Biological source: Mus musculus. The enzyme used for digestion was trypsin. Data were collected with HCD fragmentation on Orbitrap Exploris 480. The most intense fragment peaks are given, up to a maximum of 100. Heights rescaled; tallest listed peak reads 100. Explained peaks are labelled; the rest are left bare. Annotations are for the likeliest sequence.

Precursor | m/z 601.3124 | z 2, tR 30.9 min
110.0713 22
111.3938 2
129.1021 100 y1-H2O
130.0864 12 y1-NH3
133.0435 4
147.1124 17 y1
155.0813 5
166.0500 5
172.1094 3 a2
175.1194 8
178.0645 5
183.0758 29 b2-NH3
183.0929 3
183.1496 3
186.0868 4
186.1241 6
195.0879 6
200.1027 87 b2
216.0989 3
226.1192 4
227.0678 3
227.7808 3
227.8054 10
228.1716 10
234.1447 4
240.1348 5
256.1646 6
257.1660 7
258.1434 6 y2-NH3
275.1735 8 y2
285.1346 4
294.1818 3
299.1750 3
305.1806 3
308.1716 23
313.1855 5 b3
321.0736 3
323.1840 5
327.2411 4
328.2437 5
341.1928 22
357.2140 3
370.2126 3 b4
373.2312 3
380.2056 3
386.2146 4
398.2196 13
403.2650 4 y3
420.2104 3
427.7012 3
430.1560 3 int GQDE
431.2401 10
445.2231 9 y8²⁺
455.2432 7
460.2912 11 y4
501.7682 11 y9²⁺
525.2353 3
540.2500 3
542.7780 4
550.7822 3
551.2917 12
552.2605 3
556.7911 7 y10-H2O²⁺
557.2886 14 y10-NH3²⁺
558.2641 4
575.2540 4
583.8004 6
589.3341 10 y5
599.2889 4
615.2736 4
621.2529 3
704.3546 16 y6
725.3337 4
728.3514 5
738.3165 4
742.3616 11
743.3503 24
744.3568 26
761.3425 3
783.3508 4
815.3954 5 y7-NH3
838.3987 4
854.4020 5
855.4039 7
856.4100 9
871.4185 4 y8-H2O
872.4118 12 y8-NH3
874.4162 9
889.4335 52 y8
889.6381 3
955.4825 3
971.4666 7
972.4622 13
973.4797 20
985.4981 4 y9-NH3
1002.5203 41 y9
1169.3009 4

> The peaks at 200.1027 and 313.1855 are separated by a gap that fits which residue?
The peaks are 113.0828 apart, matching leucine or isoleucine (L/I) with residue mass 113.0841.

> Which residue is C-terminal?
Lysine, written K.

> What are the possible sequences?
AQLGQDEGKQK
Chance of being right: 0.99

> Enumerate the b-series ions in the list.
b2, b3 and b4.

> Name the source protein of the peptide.
Histidine--tRNA ligase, cytoplasmic (Hars1, Q61035), residues 43 to 53.

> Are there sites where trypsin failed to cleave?
No cut occurred after K9, so the count is 1.